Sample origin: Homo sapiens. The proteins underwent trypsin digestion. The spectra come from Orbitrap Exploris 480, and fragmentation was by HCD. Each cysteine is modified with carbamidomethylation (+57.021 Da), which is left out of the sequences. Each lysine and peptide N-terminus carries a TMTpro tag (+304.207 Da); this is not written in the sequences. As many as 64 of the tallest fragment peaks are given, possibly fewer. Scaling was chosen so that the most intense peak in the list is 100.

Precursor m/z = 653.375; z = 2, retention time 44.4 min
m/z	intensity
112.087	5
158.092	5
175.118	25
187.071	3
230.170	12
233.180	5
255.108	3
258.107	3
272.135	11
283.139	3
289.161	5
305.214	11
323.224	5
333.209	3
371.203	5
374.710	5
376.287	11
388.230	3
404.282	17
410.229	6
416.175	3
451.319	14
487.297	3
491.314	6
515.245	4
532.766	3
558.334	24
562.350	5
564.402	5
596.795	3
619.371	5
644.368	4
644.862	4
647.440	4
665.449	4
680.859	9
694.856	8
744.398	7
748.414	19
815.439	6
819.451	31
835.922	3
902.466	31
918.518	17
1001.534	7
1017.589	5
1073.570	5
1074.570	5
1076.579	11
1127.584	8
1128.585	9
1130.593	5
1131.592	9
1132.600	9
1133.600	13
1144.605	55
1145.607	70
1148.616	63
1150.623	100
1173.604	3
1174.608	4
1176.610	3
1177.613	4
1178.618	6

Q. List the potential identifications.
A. VSAGEAVVNR (0.99)

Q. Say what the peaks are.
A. 112.087 -> Imm-R-NH3, 158.092 -> y1-NH3, 175.118 -> y1, 258.107 -> internal-AGE, 272.135 -> y2-NH3, 289.161 -> y2, 305.214 -> tag ion, 371.203 -> y3-NH3, 376.287 -> a1, 388.230 -> y3, 404.282 -> b1, 487.297 -> y4, 491.314 -> b2, 558.334 -> y5, 562.350 -> b3, 619.371 -> b4, 644.368 -> p-H2O^2+, 644.862 -> p-NH3^2+, 744.398 -> y7, 748.414 -> b5, 815.439 -> y8, 819.451 -> b6, 902.466 -> y9, 918.518 -> b7, 1017.589 -> b8

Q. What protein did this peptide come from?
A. Proteasome subunit beta type-9 (PSMB9, P28065), residues 40 to 49.